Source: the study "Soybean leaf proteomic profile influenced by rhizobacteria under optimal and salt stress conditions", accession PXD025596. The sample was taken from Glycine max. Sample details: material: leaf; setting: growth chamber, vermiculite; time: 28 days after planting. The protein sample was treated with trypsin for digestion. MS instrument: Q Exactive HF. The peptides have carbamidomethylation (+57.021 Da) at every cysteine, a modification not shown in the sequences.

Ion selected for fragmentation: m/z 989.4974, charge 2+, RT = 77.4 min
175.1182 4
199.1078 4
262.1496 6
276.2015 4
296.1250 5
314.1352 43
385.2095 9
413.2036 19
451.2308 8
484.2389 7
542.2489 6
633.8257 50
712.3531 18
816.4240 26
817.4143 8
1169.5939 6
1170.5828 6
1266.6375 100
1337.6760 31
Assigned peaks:
* 175.1182 = y1
* 199.1078 = int(PT)
* 262.1496 = y2
* 296.1250 = int(DPT-18)
* 314.1352 = int(DPT)
* 413.2036 = int(PTDV)
* 451.2308 = int(PPQQ)
* 484.2389 = int(PTDVA)
* 542.2489 = b5
* 633.8257 = y11^2
* 712.3531 = b7
* 816.4240 = y7
* 1169.5939 = y10
* 1266.6375 = y11
* 1337.6760 = y12
Putative peptide: LDPTDVAPPQQPLNTESR
Probability correct: 0.90
Mods: none
Calculated monoisotopic mass: 1976.9803 Da
Mass error: -0.0 ppm
Intensity explained: 92%
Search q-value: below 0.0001
Observed mass: 1976.980 Da
Order taken from the database: L1-D5, P9-Q11, P12-E16